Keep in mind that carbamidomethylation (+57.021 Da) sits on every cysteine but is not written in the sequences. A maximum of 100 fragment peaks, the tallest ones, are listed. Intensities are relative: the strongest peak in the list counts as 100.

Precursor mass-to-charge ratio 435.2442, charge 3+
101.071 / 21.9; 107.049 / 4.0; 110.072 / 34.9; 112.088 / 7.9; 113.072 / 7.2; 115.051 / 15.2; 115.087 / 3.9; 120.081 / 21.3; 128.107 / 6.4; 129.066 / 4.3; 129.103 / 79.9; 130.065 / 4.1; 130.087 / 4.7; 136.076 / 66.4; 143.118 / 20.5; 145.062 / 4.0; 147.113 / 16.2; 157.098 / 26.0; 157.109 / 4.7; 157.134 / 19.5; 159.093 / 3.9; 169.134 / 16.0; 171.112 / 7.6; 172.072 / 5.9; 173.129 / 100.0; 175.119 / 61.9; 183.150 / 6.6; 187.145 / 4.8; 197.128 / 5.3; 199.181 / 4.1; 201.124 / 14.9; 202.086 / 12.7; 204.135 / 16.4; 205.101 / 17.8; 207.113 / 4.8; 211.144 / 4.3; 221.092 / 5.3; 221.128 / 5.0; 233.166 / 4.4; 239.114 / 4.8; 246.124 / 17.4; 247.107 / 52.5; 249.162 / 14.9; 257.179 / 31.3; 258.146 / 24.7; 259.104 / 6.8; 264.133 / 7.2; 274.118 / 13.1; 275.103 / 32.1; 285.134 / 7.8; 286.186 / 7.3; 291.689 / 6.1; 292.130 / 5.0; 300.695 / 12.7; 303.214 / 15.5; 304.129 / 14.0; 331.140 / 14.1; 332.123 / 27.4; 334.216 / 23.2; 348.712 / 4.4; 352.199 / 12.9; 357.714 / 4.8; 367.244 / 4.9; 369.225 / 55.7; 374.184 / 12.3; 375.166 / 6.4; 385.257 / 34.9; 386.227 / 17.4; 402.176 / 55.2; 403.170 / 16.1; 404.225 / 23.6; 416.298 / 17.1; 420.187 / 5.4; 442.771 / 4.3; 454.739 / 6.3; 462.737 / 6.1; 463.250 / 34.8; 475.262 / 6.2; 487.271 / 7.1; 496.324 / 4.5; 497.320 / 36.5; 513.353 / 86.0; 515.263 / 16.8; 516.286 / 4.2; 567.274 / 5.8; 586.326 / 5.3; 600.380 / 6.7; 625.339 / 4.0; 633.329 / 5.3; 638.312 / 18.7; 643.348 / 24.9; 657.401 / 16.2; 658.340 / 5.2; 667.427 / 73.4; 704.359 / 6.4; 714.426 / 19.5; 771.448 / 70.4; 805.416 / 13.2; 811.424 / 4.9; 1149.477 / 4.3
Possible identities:
#1 QYGAIGGGSPIRK: 99%
Modifications: none | Formula: C57H94N18O17 | Error: +4.9 ppm | Share of listed intensity explained: 40% | Cleavages seen: 10 of 12 | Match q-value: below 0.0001 | Source protein: Ferrochelatase (NCU08291, Q7SA94) | Protein's organism: Neurospora crassa | Neutral mass: 1302.711 Da
Peaks accounted for: 101.071 = a1 | 112.088 = imm(R-NH3) | 129.103 = y1-H2O | 130.087 = y1-NH3 | 136.076 = imm(Y) | 147.113 = y1 | 172.072 = internal GGG | 257.179 = y4++ | 259.104 = internal GGGS | 264.133 = a2 | 274.118 = b2-H2O | 275.103 = b2-NH3 | 286.186 = y2-NH3 | 291.689 = y5-H2O++ | 292.130 = b2 | 300.695 = y5++ | 303.214 = y2 | 331.140 = b3-H2O | 332.123 = b3-NH3 | 348.712 = y7-H2O++ | 357.714 = y7++ | 367.244 = internal PIR | 386.227 = y8++ | 402.176 = b4-H2O | 416.298 = y3 | 420.187 = b4 | 442.771 = y9++ | 496.324 = y4-NH3 | 513.353 = y4 | 515.263 = b5-H2O | 600.380 = y5 | 657.401 = y6 | 714.426 = y7 | 771.448 = y8

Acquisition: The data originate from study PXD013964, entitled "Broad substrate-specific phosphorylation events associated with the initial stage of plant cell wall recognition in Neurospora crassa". Organism: Neurospora crassa. Cleavage enzyme: trypsin. Spectra from Q Exactive.